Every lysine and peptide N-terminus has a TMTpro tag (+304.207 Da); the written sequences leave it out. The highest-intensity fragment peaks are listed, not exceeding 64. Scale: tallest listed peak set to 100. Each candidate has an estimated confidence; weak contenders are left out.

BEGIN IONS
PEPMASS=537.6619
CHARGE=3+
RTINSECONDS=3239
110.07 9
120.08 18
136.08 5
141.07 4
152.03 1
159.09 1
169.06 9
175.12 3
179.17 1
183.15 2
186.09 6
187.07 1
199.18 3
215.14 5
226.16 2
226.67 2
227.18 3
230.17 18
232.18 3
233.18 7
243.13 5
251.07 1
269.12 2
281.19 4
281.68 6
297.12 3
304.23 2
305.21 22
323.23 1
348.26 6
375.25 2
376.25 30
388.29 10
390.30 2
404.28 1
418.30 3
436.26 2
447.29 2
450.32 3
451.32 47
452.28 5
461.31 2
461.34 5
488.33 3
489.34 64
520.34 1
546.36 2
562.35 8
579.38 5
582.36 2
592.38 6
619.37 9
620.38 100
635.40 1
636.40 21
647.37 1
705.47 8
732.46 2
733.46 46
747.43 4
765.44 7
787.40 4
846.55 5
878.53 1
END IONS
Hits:
1. AIMLLEGQK (99%)
Formula: C60[13C]14H129N13[15N]4O19S
Share of listed intensity explained: 76%
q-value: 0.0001
Source protein: Epimerase family protein SDR39U1 (SDR39U1, Q9NRG7)
Protein's organism: Homo sapiens
Marked peaks: 451.32 y1, 226.16 y1²⁺, 579.38 y2, 636.40 y3, 765.44 y4, 878.53 y5, 376.25 b1, 489.34 b2, 620.38 b3, 733.46 b4, 846.55 b5, 562.35 y2-NH3, 281.68 y2-NH3²⁺, 619.37 y3-NH3, 747.43 y4-H2O, 348.26 a1, 461.34 a2, 592.38 a3, 705.47 a4, 169.06 internal-EG-H2O, 186.09 internal-GQ, 187.07 internal-EG, 199.18 internal-LL-CO, 215.14 internal-LE-CO, 227.18 internal-LL, 243.13 internal-LE, 305.21 tag ion

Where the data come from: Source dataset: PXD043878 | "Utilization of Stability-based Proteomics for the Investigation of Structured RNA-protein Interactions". The sample was prepared from Homo sapiens. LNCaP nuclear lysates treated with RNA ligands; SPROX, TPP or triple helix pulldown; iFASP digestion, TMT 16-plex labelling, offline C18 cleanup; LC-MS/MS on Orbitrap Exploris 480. Experimental condition: strain: LNCaP; material: nuclear lysate. Enzymatic digestion was performed using trypsin. Acquisition details: instrument Orbitrap Exploris 480, fragmentation HCD.